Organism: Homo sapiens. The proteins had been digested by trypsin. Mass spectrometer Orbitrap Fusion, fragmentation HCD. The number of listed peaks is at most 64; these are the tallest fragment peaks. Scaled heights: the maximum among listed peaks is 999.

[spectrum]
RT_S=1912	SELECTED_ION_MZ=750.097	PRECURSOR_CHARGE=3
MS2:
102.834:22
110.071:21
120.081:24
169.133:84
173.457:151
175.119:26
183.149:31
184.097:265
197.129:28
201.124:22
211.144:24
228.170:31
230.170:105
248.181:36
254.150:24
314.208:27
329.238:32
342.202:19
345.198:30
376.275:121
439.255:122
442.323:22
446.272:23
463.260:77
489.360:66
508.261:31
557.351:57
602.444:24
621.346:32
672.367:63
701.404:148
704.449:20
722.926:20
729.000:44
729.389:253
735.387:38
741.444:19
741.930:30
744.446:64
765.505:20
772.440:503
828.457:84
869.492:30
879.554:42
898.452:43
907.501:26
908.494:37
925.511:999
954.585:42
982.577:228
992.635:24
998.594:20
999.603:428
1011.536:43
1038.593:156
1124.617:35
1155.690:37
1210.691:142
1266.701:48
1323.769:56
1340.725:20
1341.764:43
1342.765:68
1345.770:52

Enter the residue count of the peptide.
19 residues long.

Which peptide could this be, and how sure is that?
1) (tmt)-VLDSGAPIK(succ)IPVGPETLGR (prob. 90%)

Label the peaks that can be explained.
925.511 -> y9, 772.440 -> b6, 729.389 -> y7, 982.577 -> b8, 1038.593 -> y10, 701.404 -> b5, 1210.691 -> b9, 439.255 -> internal PIK(succ), 230.170 -> tag ion, 169.133 -> internal PV-CO, 828.457 -> y8, 463.260 -> y9++, 744.446 -> a6, 672.367 -> y6, 557.351 -> b3, 1323.769 -> b10, 1266.701 -> y11, 954.585 -> a8, 329.238 -> b1, 183.149 -> internal PI-CO, 869.492 -> b7, 197.129 -> internal PV, 314.208 -> internal IK(succ)-CO, 175.119 -> y1, 907.501 -> y9-H2O, 211.144 -> internal PI, 254.150 -> internal PVG, 446.272 -> y4, 442.323 -> b2, 342.202 -> internal IK(succ)

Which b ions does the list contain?
b1, b2, b3, b5, b6, b7, b8, b9 and b10.

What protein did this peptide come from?
ATP synthase F(1) complex subunit beta, mitochondrial (ATP5F1B, P06576), residues 125 to 143.

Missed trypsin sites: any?
Missed sites: 0.

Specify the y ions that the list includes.
y1, y4, y6, y7, y8, y9, y10 and y11.